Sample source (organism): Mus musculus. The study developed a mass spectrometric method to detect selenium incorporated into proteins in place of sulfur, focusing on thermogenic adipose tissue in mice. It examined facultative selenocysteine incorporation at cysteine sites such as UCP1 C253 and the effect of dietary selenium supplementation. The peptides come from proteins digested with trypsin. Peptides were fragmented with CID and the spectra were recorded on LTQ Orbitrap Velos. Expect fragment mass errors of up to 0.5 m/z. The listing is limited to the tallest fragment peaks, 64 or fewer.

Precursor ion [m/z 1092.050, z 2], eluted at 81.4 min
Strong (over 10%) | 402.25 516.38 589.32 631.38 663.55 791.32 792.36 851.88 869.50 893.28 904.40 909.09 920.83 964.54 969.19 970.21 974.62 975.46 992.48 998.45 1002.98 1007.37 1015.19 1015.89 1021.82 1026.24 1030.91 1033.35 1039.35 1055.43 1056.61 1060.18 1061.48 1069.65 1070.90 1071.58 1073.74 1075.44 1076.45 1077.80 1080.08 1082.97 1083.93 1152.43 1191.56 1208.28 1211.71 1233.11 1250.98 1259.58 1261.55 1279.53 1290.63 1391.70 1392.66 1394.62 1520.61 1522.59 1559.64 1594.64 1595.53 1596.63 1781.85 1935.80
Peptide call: (tmt)-GDNFETVTWLSDSEVVR
Chance of being right: 0.99
Competing matches: none found
Modified residues: a TMT 6/10/11-plex tag on the N-terminus; Monoisotopic mass: 2182.0745 Da; Matched intensity: 42%; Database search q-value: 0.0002; Protein match: Acyl-coenzyme A thioesterase MBLAC2 (Mblac2, Q8BL86); Location: 111-127; Species: Mus musculus; Measured neutral mass: 2182.085 Da; Order not fixed by the main ion series: G1-D2, N3-F4, T8-W9, S11-D12, S13-R17
What each peak is: {"402.25": "b2", "589.32": "y5", "791.32": "y7", "792.36": "b5", "893.28": "b6", "904.40": "y8", "964.54": "a7", "975.46": "b7-NH3", "992.48": "b7", "1075.44": "b8-H2O", "1082.97": "p-H2O++", "1191.56": "y10", "1261.55": "b9-H2O", "1279.53": "b9", "1290.63": "y11", "1391.70": "y12", "1520.61": "y13", "1594.64": "b12", "1595.53": "b12 iso1", "1781.85": "y15"}